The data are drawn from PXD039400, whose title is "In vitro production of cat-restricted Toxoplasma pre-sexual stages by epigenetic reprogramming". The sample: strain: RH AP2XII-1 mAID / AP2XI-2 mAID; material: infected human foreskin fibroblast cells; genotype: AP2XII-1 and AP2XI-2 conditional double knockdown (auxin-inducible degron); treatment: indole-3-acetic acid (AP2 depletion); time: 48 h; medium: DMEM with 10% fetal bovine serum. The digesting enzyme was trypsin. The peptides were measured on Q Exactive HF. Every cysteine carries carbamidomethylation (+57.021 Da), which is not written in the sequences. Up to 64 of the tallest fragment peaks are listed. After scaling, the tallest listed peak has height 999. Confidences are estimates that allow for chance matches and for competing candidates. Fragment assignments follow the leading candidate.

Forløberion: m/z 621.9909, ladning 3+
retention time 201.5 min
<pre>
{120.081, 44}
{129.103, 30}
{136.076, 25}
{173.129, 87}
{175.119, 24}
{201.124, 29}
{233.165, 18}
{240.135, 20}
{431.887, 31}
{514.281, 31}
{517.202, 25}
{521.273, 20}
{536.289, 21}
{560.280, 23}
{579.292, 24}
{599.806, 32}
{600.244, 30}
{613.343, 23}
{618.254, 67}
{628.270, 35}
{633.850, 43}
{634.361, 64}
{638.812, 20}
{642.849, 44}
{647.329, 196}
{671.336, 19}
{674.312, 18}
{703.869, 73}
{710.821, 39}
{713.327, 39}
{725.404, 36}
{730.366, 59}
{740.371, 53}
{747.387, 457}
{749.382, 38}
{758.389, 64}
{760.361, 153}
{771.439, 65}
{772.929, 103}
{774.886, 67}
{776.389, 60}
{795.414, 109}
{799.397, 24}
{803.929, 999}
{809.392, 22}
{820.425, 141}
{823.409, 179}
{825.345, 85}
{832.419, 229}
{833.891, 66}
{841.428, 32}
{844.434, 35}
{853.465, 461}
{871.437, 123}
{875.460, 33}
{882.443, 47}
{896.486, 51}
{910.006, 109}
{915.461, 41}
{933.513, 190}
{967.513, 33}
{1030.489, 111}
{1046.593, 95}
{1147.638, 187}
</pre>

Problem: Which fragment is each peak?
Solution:
129.103,y_1-H2O+
136.076,immonium Y
173.129,a_2+
201.124,b_2+
517.202,int. DTYH
521.273,y_4+
633.850,y_11-H2O++
634.361,y_5+
642.849,y_11++
749.382,y_6+
820.425,y_7+
823.409,y_14-H2O++
832.419,y_14++
933.513,y_8+
1046.593,y_9+
1147.638,y_10+

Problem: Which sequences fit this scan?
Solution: TVDTYHTIIADLCLTK
Probability correct: 99%

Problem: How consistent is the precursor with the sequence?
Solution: The error is +3.3 ppm, given a calculated m/z of 621.9889.

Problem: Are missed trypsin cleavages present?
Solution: The peptide contains none.

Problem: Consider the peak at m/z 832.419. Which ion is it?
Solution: It is y_14++ at m/z 832.419: the last 14 residues (DTYHTIIADLCLTK), charge 2+.

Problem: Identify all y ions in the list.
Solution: y4, y5, y6, y7, y8, y9, y10, y11 and y14.